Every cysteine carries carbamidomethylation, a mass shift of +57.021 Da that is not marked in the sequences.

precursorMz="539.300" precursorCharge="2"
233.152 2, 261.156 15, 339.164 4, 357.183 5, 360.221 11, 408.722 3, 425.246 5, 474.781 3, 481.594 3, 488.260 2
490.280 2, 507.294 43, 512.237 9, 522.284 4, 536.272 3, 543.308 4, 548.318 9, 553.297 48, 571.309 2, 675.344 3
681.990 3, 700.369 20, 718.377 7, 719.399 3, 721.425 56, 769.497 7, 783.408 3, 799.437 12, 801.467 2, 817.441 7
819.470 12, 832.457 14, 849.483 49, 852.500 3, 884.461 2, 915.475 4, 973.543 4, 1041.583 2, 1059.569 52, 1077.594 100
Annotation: 261.156 y2, 360.221 y3, 507.294 y4, 721.425 y5, 849.483 y6, 425.246 y6^2, 474.781 y7^2, 571.309 b4, 718.377 b5, 817.441 b6, 832.457 y6-NH3, 339.164 b3-H2O, 553.297 b4-H2O, 700.369 b5-H2O, 799.437 b6-H2O, 1077.594 prec
Match: EVQK(+86.04)FVNK
Confidence: 90%
Modifications: hydroxyisobutyrylation on K4 | Calculated monoisotopic mass: 1076.5866 Da | Intensity explained: 73% | Backbone bonds with an ion: 6 of 7 | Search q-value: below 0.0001 | Source protein: H/ACA ribonucleoprotein complex subunit 2 (Nhp2, Q9CRB2) | Residues whose order the peaks leave open: N7-K8

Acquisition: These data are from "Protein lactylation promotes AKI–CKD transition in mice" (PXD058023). The sample derives from Mus musculus. Recorded for this sample: material: kidney. Digestion: trypsin. The spectra were recorded on timsTOF Pro. The peak lists were processed by MaxQuant, which moves fragments of known charge to their 1+ m/z.